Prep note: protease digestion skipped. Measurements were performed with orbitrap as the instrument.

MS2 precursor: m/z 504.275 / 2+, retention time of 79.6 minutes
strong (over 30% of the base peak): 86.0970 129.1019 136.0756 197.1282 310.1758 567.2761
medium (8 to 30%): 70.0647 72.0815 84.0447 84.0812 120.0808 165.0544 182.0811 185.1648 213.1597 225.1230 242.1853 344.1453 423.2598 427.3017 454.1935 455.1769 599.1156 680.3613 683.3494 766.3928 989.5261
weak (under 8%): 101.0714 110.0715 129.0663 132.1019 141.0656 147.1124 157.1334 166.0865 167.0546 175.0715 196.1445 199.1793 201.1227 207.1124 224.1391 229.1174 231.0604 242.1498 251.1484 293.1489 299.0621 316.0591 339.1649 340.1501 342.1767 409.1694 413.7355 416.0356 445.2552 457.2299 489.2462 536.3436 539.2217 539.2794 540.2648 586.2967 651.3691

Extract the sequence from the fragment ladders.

Charge 2+ and m/z 504.275 put the neutral mass of the precursor at 1006.535 Da.

y ladder as read from the C-terminus, with water plus a proton (19.018) as the base:
y1 182.0811: +163.0633 = Y
y2 310.1758: +128.0947 = K
y3 423.2598: +113.0840 = L/I
y4 536.3436: +113.0838 = L/I
y5 651.3691: +115.0255 = D
y6 766.3928: +115.0237 = D
Delta mass, final y ion to intact peptide (MH+): 241.15 = a gap consistent with L/I + Q

Partial sequence: (241.15 Da)DDLLKY. Mass does not tell L from I, so L stands for either.

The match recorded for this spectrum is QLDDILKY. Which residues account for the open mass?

Gap 241.15 -> QL (241.143)
Whole peptide: calculated 1006.534 Da, measured 1006.535.

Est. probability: 0.99
Explained peaks:
84.0447  imm. Q-NH3
84.0812  imm. K-NH3
86.0970  imm. L/I
101.0714  a1
136.0756  imm. Y
182.0811  y1
201.1227  int LD-CO
224.1391  b2-H2O
225.1230  b2-NH3
229.1174  int LD
231.0604  int DD
242.1498  b2
242.1853  int LK
293.1489  y2-NH3
310.1758  y2
339.1649  b3-H2O
340.1501  b3-NH3
344.1453  int LDD
413.7355  b7++
423.2598  y3
454.1935  b4-H2O
455.1769  b4-NH3
457.2299  int LDDI
536.3436  y4
567.2761  b5-H2O
651.3691  y5
680.3613  b6-H2O
766.3928  y6